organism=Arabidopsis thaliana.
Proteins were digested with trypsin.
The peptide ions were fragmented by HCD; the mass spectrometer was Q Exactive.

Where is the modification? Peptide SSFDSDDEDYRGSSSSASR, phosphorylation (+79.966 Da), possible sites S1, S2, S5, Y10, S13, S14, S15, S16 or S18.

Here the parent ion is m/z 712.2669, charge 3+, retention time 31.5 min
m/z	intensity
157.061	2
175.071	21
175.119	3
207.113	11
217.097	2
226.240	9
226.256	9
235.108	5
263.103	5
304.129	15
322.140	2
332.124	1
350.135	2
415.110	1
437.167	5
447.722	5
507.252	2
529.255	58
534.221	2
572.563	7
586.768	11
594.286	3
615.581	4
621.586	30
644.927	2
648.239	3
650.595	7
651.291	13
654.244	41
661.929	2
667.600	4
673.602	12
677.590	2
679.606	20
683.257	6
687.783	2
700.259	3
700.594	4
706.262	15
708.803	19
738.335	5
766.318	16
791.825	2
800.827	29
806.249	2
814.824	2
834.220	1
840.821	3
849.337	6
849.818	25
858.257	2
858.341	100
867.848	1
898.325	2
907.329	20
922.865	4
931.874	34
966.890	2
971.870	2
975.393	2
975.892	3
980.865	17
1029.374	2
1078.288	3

Judged by b2 at 175.071, y15++ at 849.818 and y16++ at 907.329, the fit is to S5 and not to S2. Compatible with b2 at 175.071, y15++ at 849.818 and y16++ at 907.329: S5. Not compatible: S1. Take y10++ at 529.255, y13++ at 708.803 and y14++ at 766.318: this evidence fits S5 and not Y10. Position of the modification: S5. Written out: SSFDS[Phospho]DDEDYRGSSSSASR.

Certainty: 99%
Marked peaks: 157.061 -> b2-H2O | 175.071 -> b2 | 175.119 -> y1 | 207.113 -> int SF-CO | 217.097 -> int SF-H2O | 235.108 -> int SF | 263.103 -> int FD | 304.129 -> b3-H2O | 322.140 -> b3 | 332.124 -> int SFD-H2O | 350.135 -> int SFD | 437.167 -> b4 | 447.722 -> y9++ | 507.252 -> y5 | 529.255 -> y10++ | 586.768 -> y11++ | 594.286 -> y6 | 651.291 -> y12++ | 654.244 -> y17+++ | 679.606 -> precursor-H3PO4+++ | 683.257 -> y18+++ | 706.262 -> precursor-H2O+++ | 708.803 -> y13++ | 738.335 -> y8 | 766.318 -> y14++ | 800.827 -> y15-H3PO4++ | 834.220 -> b7 | 849.818 -> y15++ | 858.341 -> y16-H3PO4++ | 898.325 -> y16-H2O++ | 907.329 -> y16++ | 931.874 -> y17-H3PO4++ | 975.393 -> y18-H3PO4++ | 975.892 -> y18-H3PO4++ M+1 | 980.865 -> y17++ | 1078.288 -> b9